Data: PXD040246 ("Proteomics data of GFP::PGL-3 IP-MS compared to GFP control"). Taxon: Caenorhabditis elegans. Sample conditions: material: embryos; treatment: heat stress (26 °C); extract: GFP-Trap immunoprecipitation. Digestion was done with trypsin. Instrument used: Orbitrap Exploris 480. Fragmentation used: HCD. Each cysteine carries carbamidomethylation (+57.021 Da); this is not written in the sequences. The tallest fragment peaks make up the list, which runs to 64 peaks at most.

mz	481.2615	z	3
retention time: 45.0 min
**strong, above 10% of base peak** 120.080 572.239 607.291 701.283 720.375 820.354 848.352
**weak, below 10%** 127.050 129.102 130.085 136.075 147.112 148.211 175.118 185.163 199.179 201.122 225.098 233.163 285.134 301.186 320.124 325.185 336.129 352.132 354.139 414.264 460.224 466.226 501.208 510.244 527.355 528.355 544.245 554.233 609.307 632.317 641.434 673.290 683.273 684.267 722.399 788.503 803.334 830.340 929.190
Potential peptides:
  HFPQVIIFGNNR	very strong, 99%
Formula: C67H100N20O16
Calculated mass: 1440.7626 Da
Cleavages seen: 7 of 11
Protein's organism: Caenorhabditis elegans
Neutral mass: 1440.763 Da
Residues whose order the peaks leave open: H1-F2, P3-Q4, G9-N11
Annotated peaks:
ion	m/z
y1	175.118
y4	460.224
y5	607.291
y6	720.375
b2	285.134
b4	510.244
b5	609.307
b6	722.399
int PQV	325.185
Imm-F	120.080